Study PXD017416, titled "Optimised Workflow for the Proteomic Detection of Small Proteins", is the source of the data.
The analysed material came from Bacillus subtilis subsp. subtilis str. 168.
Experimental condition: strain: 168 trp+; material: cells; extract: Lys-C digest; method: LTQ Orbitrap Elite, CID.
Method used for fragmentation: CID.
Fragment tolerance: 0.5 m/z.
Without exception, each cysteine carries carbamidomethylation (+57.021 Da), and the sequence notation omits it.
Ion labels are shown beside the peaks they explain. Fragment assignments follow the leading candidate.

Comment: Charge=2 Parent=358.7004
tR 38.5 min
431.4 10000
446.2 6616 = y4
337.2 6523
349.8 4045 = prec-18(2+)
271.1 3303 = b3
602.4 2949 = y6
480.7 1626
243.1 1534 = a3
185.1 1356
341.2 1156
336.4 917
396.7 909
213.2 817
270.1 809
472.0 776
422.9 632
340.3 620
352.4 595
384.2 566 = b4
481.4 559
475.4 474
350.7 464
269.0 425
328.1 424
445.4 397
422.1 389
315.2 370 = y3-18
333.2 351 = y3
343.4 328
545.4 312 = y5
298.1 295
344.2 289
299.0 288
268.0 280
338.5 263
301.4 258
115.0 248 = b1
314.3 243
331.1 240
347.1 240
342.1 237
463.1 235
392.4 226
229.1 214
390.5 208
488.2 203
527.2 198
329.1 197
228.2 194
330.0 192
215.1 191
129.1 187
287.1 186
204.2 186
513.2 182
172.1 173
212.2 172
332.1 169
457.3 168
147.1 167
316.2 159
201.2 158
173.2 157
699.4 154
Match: [Carbamyl]-AGVIEGK (0.90)
Elemental formula: C30H53N9O11; Matched intensity: 35%; Bond coverage: 4 of 6; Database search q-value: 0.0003; Source protein: Large ribosomal subunit protein uL10 (rplJ, P42923); Order taken from the database: E5-K7